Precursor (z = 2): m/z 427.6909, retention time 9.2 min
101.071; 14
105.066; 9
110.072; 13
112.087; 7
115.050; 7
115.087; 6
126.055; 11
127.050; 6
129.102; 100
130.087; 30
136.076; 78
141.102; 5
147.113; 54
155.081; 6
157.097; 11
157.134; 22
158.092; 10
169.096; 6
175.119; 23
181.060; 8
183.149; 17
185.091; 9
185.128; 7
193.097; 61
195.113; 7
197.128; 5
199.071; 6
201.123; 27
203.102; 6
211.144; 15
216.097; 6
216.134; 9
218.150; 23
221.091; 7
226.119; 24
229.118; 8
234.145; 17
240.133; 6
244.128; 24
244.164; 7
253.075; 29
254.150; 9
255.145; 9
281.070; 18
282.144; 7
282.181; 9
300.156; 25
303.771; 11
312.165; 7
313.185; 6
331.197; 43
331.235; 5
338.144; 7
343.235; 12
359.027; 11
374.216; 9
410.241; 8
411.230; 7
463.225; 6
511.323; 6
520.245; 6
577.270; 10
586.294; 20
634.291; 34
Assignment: GYGGGGSGSR - secure, 99%
Mods: none
Molecular formula: C33H51N13O14
Precursor error: -0.7 ppm
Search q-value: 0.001
Order not shown by the fragments: G1-Y2, G6-S9
Peaks accounted for: 112.087 is immonium R-17; 136.076 is immonium Y; 158.092 is y1-17; 175.119 is y1; 193.097 is a2; 221.091 is b2; 463.225 is y5; 520.245 is y6; 577.270 is y7; 634.291 is y8

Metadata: The sample derives from Drosophila melanogaster. Conditions of this sample: extract: affinity pull-down. For digestion, trypsin was used. Acquisition details: instrument Q Exactive, fragmentation HCD.